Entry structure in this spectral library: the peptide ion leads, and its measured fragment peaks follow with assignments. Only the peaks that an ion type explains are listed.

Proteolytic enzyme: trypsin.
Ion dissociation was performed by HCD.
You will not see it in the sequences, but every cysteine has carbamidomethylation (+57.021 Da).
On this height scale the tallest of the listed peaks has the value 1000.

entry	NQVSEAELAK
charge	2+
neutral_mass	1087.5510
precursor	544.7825
#Product m/z,intensity,Ion
147.113,257,y1
187.107,167,internal VS
201.087,60,internal EA
201.123,84,y2-NH3
217.082,58,internal SE
218.149,241,y2
226.081,497,b2-NH3
243.109,667,b2
325.153,56,b3-NH3
331.234,178,y3
342.178,165,b3
417.161,161,internal SEAE
460.275,70,y4
531.312,216,y5
660.358,150,y6
747.384,1000,y7
846.453,538,y8
END
Probability correct: 99%

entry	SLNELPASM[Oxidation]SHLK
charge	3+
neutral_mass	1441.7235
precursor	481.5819
#Product m/z,intensity,Ion
141.102,28,internal PA-CO
147.113,129,y1
169.097,26,internal PA
173.128,1000,a2
201.123,135,b2
216.098,182,internal NE-CO
226.082,85,internal NE-H2O
244.092,433,internal NE
298.139,33,b3-NH3
357.177,199,internal LNE
397.256,30,y3
411.728,29,y8-CH4SO 2+
434.721,44,y8-H2O 2+
443.725,328,y8 2+
484.287,34,y4
627.256,35,internal PASM[Oxidation]SH
654.360,93,y6-CH4SO
718.351,136,y6
725.395,45,y7-CH4SO
789.391,122,y7
822.447,347,y8-CH4SO
868.440,26,y8-H2O
886.447,470,y8
END
Probability correct: 99%